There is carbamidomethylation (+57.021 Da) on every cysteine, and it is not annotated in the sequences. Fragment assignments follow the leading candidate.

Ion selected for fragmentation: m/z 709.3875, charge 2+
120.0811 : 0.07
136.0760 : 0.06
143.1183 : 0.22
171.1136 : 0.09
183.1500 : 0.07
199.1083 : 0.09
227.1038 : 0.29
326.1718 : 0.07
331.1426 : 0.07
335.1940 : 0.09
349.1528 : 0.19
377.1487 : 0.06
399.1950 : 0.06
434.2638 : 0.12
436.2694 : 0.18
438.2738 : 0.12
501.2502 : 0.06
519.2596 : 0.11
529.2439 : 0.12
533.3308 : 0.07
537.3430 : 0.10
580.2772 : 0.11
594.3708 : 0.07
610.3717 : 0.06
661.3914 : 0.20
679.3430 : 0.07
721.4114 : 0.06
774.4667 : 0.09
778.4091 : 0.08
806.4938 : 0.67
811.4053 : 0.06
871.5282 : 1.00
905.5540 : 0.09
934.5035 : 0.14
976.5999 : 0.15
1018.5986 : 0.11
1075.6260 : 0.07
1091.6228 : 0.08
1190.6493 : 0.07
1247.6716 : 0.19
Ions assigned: y3 335.1940, y4 434.2638, y5 533.3308, y7 661.3914, y9 871.5282, y9^2 436.2694, y10 1018.5986, y11 1075.6260, y12 1190.6493, y13 1247.6716, b2 171.1136, b6-H2O 529.2439, a2 143.1183, internal GN[Deamidated]GF 377.1487, internal PLGAV 438.2738, internal PLGAVV 537.3430, imm. F 120.0811
Proposed sequence: GIGN[Deamidated]GFPLGAVVTSK
Reliability: very strong
PTMs: deamidation on N4; Formula: C64H104N16O20; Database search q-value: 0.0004; Species: Caenorhabditis elegans; Order not shown by the fragments: G1-I2, P7-L8, G9-A10, T13-K15

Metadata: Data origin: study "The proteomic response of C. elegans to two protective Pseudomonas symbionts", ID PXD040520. The sample material stems from Caenorhabditis elegans. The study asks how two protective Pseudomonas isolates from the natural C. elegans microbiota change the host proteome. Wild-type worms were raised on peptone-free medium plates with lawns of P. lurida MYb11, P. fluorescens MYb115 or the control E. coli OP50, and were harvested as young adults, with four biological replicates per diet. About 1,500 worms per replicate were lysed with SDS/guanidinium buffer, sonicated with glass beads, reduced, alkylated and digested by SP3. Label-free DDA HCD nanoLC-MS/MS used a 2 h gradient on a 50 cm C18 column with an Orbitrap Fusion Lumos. Recorded for this sample: material: whole body; genotype: wild type; treatment: Pseudomonas lurida MYb11; time: 12 h post L4 (young adult); medium: peptone-free medium plates. Proteolysis was carried out with trypsin. Setup: Orbitrap Fusion Lumos, HCD.